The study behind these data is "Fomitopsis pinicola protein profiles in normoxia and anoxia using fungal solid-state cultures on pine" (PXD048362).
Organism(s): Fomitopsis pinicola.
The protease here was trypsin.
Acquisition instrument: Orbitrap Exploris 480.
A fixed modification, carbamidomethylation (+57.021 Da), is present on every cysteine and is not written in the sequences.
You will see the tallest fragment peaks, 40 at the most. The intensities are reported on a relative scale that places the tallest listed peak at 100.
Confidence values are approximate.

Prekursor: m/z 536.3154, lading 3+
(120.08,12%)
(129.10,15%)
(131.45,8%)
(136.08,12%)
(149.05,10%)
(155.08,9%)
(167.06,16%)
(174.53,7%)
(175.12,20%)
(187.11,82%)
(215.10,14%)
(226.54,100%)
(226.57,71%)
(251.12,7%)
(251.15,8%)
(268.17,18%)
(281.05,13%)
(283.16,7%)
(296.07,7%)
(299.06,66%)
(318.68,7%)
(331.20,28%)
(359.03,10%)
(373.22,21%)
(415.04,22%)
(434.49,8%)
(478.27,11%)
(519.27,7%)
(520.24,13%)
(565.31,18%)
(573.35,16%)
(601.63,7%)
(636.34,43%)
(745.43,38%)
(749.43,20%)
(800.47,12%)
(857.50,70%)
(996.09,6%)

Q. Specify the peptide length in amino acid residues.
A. Peptide length = 15 residues.

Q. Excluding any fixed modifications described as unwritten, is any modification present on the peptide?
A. Modifications to report: none.

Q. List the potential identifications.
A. HITVNAILPGIFPSK
Confidence: 99%

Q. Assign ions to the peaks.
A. 331.20 (y3) | 478.27 (y4) | 745.43 (y7) | 373.22 (y7^2) | 251.15 (b2) | 565.31 (b5) | 283.16 (b5^2) | 636.34 (b6) | 318.68 (b6^2) | 749.43 (b7) | 129.10 (y1-18) | 268.17 (internal LPG) | 120.08 (imm(F))

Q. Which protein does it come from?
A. NAD-binding protein (FOMPIDRAFT_76463, S8FUQ4, Fomitopsis schrenkii), residues 203 to 217.

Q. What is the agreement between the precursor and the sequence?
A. Theoretical m/z = 536.3154, thus error = +0.1 ppm.